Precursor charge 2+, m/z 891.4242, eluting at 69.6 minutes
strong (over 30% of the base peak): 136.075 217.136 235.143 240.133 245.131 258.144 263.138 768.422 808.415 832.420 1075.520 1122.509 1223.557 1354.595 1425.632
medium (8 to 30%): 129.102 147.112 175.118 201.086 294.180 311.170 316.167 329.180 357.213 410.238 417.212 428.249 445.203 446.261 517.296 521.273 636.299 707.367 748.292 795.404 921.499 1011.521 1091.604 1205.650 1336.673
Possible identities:
1) GSIVAMTPDDMFAAVEK, probability 0.99
Formula: C77H124N18O26S2 | Calculated monoisotopic mass: 1780.8376 Da | Error: -2.1 ppm | Matched intensity: 42% | Measured neutral mass: 1780.834 Da | Order taken from the database: G1-I3, P8-D10, M11-F12, A14-E16
Peak assignments: 1122.509 = y10, 240.133 = b3-H2O, 258.144 = b3, 1223.557 = y11, 1425.632 = y13, 1354.595 = y12, 446.261 = y4, 357.213 = b4, 517.296 = y5, 129.102 = y1-H2O, 428.249 = b5, 410.238 = b5-H2O, 147.112 = y1, 795.404 = y7
Further peaks fit a co-eluting peptide: YVATASIGWPVDLM(+15.99)NK, charge 2, m/z 890.95; its peaks: 263.138 = b2, 521.273 = y4, 636.299 = y5, 832.420 = y7, 1075.520 = y9

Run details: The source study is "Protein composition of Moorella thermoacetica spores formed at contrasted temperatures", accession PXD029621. organism=Moorella thermoacetica ATCC 39073. Sample conditions: strain: ATCC 39073; material: spores; treatment: sporulation at 55 °C; medium: meat liver agar; extract: total spore protein extract. Protease used: trypsin. The fragmentation method was HCD, and the measurements were made on Exactive Plus.